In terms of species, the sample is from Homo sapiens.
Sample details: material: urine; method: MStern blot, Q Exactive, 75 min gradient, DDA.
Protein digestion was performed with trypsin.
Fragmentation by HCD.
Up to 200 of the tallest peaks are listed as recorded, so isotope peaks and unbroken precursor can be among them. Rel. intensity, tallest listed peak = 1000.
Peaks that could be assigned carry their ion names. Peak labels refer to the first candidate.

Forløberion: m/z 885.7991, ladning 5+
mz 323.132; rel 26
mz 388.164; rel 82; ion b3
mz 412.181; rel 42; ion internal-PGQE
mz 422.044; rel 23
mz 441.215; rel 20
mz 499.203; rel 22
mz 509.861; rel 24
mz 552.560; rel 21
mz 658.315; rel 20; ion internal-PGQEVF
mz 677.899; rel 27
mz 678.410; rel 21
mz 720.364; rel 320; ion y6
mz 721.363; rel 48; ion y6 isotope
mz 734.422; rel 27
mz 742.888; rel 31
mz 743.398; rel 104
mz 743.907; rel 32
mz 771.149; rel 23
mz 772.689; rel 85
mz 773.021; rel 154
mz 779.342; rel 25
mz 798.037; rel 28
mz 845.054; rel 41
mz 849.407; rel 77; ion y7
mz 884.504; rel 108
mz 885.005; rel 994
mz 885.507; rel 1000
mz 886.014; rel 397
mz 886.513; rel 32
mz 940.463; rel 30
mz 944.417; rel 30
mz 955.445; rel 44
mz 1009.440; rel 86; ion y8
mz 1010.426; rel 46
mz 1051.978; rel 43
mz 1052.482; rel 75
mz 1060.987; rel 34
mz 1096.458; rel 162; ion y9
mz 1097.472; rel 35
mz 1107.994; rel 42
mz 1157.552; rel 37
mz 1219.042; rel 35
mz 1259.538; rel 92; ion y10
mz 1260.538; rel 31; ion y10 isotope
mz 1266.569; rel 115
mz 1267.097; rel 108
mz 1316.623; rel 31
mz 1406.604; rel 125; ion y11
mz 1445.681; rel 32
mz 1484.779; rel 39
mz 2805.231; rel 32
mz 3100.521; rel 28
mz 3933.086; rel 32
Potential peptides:
* VC(cam)QPPPEILHGEHTPSHQDN(deam)FSPGQEVFYSC(cam)EPGYDLR (25%)
* VC(cam)QPPPEILHGEHTPSHQDNFSPGQEVFYSC(cam)EPGYDLR selected as M+1 (10%)
* VC(cam)QPPPEILHGEHTPSHQDNFSPGQ(deam)EVFYSC(cam)EPGYDLR (10%)
* VC(cam)QPPPEILHGEHTPSHQ(deam)DNFSPGQEVFYSC(cam)EPGYDLR (10%)
Precursor neutral mass: 4423.959 Da